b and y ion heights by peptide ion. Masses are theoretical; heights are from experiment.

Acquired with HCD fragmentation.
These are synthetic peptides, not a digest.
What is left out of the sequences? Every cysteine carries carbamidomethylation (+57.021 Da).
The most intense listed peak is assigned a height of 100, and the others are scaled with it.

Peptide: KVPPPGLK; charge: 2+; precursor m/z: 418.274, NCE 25
147.113,2.3 y1
228.171,12.7 b2
256.166,0.5 y5²⁺
260.197,0.4 y2
304.692,32.4 y6²⁺
325.223,0.4 b3
414.271,3.4 y4
511.324,7.8 y5
608.377,100.0 y6
689.434,0.5 b7
707.445,8.7 y7

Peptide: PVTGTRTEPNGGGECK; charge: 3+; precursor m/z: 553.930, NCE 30
147.113,2.3 y1
197.128,15.3 b2
298.176,2.3 b3
307.143,11.2 y2
409.677,2.2 y8²⁺
421.722,2.4 b8²⁺
493.208,0.6 y4
527.270,0.5 b10²⁺
550.229,2.1 y5
607.250,4.0 y6
653.296,0.9 y12²⁺
681.807,12.5 y13²⁺
721.293,1.8 y7
732.331,100.0 y14²⁺
781.865,25.7 y15²⁺
818.346,5.5 y8
842.437,2.7 b8

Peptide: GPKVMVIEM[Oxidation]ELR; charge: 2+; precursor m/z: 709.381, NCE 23
155.081,7.7 b2
175.119,7.3 y1
283.176,44.7 b3
288.203,11.2 y2
382.245,84.5 b4
513.285,30.6 b5
564.281,20.9 y4
612.354,37.8 b6
632.344,45.6 y10²⁺
693.324,28.4 y5
725.438,24.2 b7
806.408,39.9 y6
905.476,54.0 y7
1036.517,100.0 y8
1135.585,46.9 y9

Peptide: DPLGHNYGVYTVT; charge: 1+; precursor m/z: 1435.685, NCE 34
213.087,2.3 b2
219.134,1.7 y2
326.171,3.4 b3
383.193,10.1 b4
483.245,3.6 y4
520.251,85.0 b5
634.294,100.0 b6
797.358,72.9 b7
802.398,2.9 y7
854.379,70.3 b8
916.441,5.8 y8
953.448,72.1 b9
1053.500,10.7 y9
1110.521,5.5 y10
1116.511,28.3 b10
1217.559,10.8 b11
1223.605,1.8 y11
1316.627,9.7 b12
1320.658,16.6 y12

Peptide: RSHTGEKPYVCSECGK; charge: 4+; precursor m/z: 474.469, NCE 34
147.113,23.7 y1
191.103,18.8 b3²⁺
204.134,32.3 y2
241.627,14.7 b4²⁺
364.165,54.4 y3
381.199,55.0 b3
398.707,20.3 b7²⁺
493.208,18.3 y4
528.765,20.3 b9²⁺
578.299,23.9 b10²⁺
580.240,85.0 y5
668.311,18.1 b6
707.310,14.3 y12²⁺
740.270,100.0 y6
839.339,26.8 y7
1099.455,14.6 y9

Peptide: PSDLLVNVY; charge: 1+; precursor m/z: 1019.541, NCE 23
281.150,0.5 y2
300.119,5.9 b3
395.193,0.8 y3
413.203,11.4 b4
494.261,3.2 y4
526.287,40.3 b5
607.345,6.6 y5
625.356,62.8 b6
720.429,1.1 y6
739.398,32.5 b7
835.456,0.7 y7
838.467,100.0 b8

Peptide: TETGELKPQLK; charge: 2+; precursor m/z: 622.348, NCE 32
147.113,23.2 y1
231.098,85.8 b2
260.197,15.4 y2
332.145,9.4 b3
456.779,18.7 y8²⁺
485.308,100.0 y4
507.303,93.7 y9²⁺
518.209,9.0 b5
571.824,7.2 y10²⁺
726.487,26.6 y6
855.530,9.7 y7
912.551,35.1 y8
984.500,7.5 b9
1013.599,63.1 y9
1097.584,5.0 b10

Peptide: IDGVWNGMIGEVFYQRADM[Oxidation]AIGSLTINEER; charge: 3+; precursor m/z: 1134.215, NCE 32
175.119,31.7 y1
229.118,32.7 b2
286.140,100.0 b3
304.162,21.6 y2
385.208,29.7 b4
547.247,6.1 y4
571.287,18.6 b5
660.331,6.8 y5
685.330,7.4 b6
742.352,8.2 b7
761.379,11.7 y6
846.423,7.3 y15²⁺
873.392,8.0 b8
874.463,9.0 y7
910.452,8.4 y16²⁺
961.495,10.6 y8
991.984,17.3 y17²⁺
1018.516,31.5 y9
1065.518,13.8 y18²⁺
1115.052,13.3 y19²⁺
1131.600,8.4 y10
1179.573,13.4 y20²⁺
1202.638,9.4 y11
1208.084,60.5 y21²⁺
1264.626,32.7 y22²⁺
1349.673,14.5 y12
1358.657,27.3 y24²⁺
1415.679,25.3 y25²⁺
1464.700,8.1 y13
1508.718,14.2 y26²⁺

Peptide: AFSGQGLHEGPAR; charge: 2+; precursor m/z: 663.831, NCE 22
175.119,5.8 y1
219.113,10.5 b2
343.209,3.8 y3
400.230,36.2 y4
491.225,10.6 b5
511.262,29.6 y10²⁺
529.273,23.7 y5
554.778,100.0 y11²⁺
628.313,11.6 y12²⁺
661.330,12.0 b7
666.332,46.1 y6
779.416,5.7 y7
798.389,20.2 b8
836.437,31.1 y8
927.432,32.0 b9
984.453,6.2 b10
1021.517,4.9 y10
1108.549,24.1 y11
1152.543,10.9 b12

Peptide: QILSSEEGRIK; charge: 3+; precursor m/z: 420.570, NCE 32
147.113,43.7 y1
237.163,5.8 y4²⁺
242.150,8.7 b2
260.197,5.9 y2
301.685,8.2 y5²⁺
366.206,5.6 y6²⁺
409.722,47.2 y7²⁺
416.298,4.4 y3
453.238,100.0 y8²⁺
473.319,52.9 y4
509.780,43.5 y9²⁺
557.299,5.8 b10²⁺
566.322,5.0 y10²⁺
602.362,59.4 y5
731.405,26.5 y6
818.437,25.3 y7
905.469,21.5 y8

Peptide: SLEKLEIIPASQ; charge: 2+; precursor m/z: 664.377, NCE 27
147.076,14.1 y1
201.123,1.8 b2
234.108,34.7 y2
305.146,2.9 y3
330.166,1.3 b3
402.198,100.0 y4
458.261,2.0 b4
463.781,0.6 b8²⁺
512.308,1.5 b9²⁺
515.282,14.2 y5
547.826,0.5 b10²⁺
571.345,6.2 b5
628.366,0.9 y6
700.388,8.7 b6
813.472,30.5 b7
926.556,76.1 b8
998.588,1.0 y9
1023.608,1.6 b9
1094.646,12.4 b10
1127.631,1.8 y10
1181.678,7.7 b11

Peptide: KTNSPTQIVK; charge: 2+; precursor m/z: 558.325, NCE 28
147.113,100.0 y1
230.150,27.4 b2
246.181,59.1 y2
685.424,41.8 y6
757.384,53.9 b7
870.468,92.5 b8
886.499,47.0 y8
969.536,58.6 b9
987.547,95.2 y9

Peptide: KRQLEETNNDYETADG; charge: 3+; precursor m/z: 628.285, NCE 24
191.066,55.0 y2
262.103,7.1 y3
363.151,4.3 y4
392.719,1.2 b6²⁺
443.243,1.3 b7²⁺
492.194,0.9 y5
500.265,2.3 b8²⁺
526.346,0.9 b4
557.286,5.4 b9²⁺
614.799,50.1 b10²⁺
655.389,2.1 b5
696.331,43.1 b11²⁺
760.852,100.0 b12²⁺
784.431,2.2 b6
811.376,57.7 b13²⁺
846.895,63.4 b14²⁺
904.408,10.6 b15²⁺
999.522,0.9 b8
1228.592,1.7 b10